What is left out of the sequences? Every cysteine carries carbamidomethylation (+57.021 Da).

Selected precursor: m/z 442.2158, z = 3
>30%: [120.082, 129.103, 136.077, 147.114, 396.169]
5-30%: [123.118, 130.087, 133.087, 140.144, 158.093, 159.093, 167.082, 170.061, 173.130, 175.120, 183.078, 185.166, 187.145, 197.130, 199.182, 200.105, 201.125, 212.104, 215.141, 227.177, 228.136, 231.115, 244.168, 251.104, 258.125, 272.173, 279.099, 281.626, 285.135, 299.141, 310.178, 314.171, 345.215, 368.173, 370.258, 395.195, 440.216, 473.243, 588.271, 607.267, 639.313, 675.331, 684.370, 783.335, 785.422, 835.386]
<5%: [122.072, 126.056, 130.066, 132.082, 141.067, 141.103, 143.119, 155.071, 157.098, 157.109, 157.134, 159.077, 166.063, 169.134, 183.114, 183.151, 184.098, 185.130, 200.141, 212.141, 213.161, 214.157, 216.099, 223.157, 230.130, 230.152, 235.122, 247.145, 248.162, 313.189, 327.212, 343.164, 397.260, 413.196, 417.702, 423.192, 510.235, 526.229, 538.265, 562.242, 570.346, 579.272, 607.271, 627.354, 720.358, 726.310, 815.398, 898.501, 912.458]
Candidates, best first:
#1 QFHPNLDYYK (0.99)
Formula: C63H85N15O17
Error: +0.6 ppm
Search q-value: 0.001
Observed mass: 1323.626 Da
Termini: one end was not made by the enzyme
Stretches of unproven order: Q1-H3, N5-L6
Fragment ions:
ion	m/z
immonium F	120.08
y1-H2O	129.10
y1-NH3	130.09
immonium Y	136.08
y1	147.11
b2-H2O	258.13
y2	310.18
int. NLD	343.16
b3-NH3	396.17
b3	413.20
b7-H2O^2+	417.70
int. PNLD	440.22
y3	473.24
y4	588.27
b5-NH3	607.27
b6-NH3	720.36
y6	815.40
b7-NH3	835.39
y7	912.46

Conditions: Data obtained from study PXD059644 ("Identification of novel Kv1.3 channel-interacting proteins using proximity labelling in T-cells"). This one is from Homo sapiens. Proximity-labelling proteomics to find proteins interacting with the Kv1.3 potassium channel in Jurkat T cells. TurboID was fused to the N or C terminus of Kv1.3, or to a C-terminal fusion lacking the PDZ-binding motif, and stably expressed. Biotinylated proteins (streptavidin pull-down) and whole-cell proteomes were compared with untransduced control cells (n=3 per group). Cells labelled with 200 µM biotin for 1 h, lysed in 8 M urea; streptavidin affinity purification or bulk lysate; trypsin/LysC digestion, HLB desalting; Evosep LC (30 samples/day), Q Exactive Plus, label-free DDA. The sample: strain: Jurkat clone E6-1; material: cells; medium: RPMI-1640 with 10% FBS. Proteins were proteolysed with trypsin. Fragment m/z values are singly charged equivalents where a charge could be assigned, and as recorded otherwise.